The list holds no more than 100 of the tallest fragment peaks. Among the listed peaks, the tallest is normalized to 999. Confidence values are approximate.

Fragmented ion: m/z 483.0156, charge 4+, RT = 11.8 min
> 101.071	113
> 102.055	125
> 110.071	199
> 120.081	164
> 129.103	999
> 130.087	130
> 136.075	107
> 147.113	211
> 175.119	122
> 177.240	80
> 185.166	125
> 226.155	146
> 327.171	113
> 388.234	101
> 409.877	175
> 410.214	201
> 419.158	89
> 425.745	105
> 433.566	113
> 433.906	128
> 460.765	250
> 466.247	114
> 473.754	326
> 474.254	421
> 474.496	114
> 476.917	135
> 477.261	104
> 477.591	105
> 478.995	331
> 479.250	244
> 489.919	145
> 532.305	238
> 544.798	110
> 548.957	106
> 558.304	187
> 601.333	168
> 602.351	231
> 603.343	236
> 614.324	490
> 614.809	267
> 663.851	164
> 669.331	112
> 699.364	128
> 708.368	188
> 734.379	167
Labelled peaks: 147.113: y1 +K; 532.305: y5; 603.343: y6 +A; 544.798: y10(2+); 548.957: y15(3+); 614.324: b12(2+); 409.877: b12(3+); 663.851: b13(2+) +V; 699.364: b14(2+) +A; 129.103: y1-H2O; 130.087: y1-NH3; 734.379: b15-NH3(2+); 466.247: internal AHRT; 101.071: immonium Q; 102.055: immonium E; 110.071: immonium H; 136.075: immonium Y; 410.214: b12(3+) M+1
Call: GGGLKGYAHRTEVASAQVK (strong, 90%)
PTMs: none
Theoretical neutral mass: 1928.0228 Da
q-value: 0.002
Protein: 3-phosphoshikimate 1-carboxyvinyltransferase (aroA, A0A8S0W8S4)
Observed mass: 1928.033 Da
Residues the ladder does not order: G1-L4, K5-H9, R10-E12, S15-V18

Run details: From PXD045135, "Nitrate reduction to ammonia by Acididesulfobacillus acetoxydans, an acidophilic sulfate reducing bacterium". Taxonomy: Acididesulfobacillus acetoxydans. Conditions of this sample: strain: DSM 29876; material: cells; medium: anoxic basal medium with glycerol and yeast extract; time: mid-exponential phase; treatment: sulfate as electron acceptor (20 mM sulfate). Proteolysis: trypsin. Instrument used: Orbitrap Exploris 480. Fragmentation used: HCD.